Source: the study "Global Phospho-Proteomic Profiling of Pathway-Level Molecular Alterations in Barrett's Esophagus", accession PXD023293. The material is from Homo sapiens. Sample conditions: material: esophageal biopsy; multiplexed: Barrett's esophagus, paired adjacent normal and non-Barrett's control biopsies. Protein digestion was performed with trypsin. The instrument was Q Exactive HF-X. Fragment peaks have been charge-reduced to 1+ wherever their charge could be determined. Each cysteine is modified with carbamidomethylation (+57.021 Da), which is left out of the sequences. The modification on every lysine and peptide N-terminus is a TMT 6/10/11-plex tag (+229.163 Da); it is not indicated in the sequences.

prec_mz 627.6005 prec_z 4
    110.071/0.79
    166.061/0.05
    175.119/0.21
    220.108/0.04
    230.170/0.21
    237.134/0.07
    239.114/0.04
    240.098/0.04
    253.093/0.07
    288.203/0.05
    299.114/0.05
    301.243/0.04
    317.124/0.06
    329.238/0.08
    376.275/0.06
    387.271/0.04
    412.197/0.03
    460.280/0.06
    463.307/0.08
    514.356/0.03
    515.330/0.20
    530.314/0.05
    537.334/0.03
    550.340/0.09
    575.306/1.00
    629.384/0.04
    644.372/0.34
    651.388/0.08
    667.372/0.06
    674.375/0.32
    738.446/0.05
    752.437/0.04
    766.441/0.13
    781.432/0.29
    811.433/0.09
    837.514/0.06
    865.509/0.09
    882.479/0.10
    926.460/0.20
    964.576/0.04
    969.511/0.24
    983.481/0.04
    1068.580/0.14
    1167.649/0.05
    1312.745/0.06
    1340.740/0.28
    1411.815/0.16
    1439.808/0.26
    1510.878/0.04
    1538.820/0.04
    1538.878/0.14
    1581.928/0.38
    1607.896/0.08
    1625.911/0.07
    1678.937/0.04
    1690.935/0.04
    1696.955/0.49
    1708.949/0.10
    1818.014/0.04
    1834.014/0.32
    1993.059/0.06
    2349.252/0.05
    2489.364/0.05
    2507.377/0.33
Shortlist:
  VMDVHDGKVVSTHEQVLR | very strong, 99%
PTMs: only the fixed ones | Molecular formula: C103[13C]8H185N29[15N]2O32S | Monoisotopic mass: 2506.3732 Da | Mass error: -0.1 ppm | Explained intensity: 86% | Bond coverage: 17 of 17 | Protein match: Keratin, type I cytoskeletal 14 (KRT14, P02533) | Residues: 452-469 | Order taken from the database: none
Fragment matches: {"b3": 575.306, "Imm-H": 110.071, "y13": 1696.955, "y12": 1581.928, "y5": 644.372, "precursor": 2507.377, "y14": 1834.014, "b4": 674.375, "y6": 781.432, "b8": 1340.740, "b9": 1439.808, "y8": 969.511, "y1": 175.119, "cleaved tag": 230.170, "y4": 515.330, "b6": 926.460, "a9": 1411.815, "y9": 1068.580, "b10": 1538.878, "b12-H2O": 1708.949, "y7": 882.479, "b5": 811.433, "b1": 329.238, "b11-H2O": 1607.896, "int(VH)": 237.134, "b11": 1625.911, "int(HD)": 253.093, "b2": 460.280, "a8": 1312.745, "b14": 1993.059, "int(HDGK)": 667.372, "int(DGK)": 530.314, "y2": 288.203, "y10": 1167.649, "b7": 983.481, "y13-H2O": 1678.937, "int(TH)": 239.114, "y3": 387.271, "a10": 1510.878, "a1": 301.243, "int(DGKV)": 629.384, "int(GKV)": 514.356}